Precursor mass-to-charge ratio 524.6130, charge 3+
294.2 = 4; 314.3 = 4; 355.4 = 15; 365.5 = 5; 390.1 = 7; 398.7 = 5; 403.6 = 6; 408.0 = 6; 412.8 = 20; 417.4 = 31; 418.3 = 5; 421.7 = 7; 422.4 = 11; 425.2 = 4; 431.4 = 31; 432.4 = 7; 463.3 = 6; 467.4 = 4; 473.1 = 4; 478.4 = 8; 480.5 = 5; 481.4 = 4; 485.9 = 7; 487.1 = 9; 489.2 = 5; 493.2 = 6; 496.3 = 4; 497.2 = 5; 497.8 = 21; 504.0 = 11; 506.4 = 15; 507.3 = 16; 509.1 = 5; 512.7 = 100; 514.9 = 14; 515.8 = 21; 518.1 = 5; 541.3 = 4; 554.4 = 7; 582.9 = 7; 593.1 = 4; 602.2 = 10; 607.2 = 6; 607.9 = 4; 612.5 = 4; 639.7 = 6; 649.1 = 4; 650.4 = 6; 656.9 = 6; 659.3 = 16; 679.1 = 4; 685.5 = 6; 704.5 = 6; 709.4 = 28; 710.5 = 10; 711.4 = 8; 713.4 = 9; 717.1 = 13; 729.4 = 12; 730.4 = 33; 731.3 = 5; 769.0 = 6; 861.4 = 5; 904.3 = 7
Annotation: 412.8 is b(8)-H2O 2+, 422.4 is y(7) 2+, 602.2 is y(5), 729.4 is b(7), 730.4 is y(6), 731.3 is y(6) iso1
Plausible peptides: {"QEELAGTIQNDILK": 0.90}
Elemental formula: C67H114N18O25; Cleavages seen: 3 of 13; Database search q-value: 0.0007; Precursor neutral mass: 1570.817 Da

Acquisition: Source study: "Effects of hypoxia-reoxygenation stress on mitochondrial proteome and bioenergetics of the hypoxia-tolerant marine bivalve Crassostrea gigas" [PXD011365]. Biological source: Magallana gigas. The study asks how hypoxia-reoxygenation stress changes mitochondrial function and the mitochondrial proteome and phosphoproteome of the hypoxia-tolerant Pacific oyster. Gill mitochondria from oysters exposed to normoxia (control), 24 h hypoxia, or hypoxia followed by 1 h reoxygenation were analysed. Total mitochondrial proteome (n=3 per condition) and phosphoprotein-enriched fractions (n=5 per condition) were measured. Sample conditions: material: gill mitochondria; extract: phosphoprotein-enriched mitochondrial proteins. Proteins were cut into peptides with trypsin. Fragment m/z values are accurate only to about 0.5.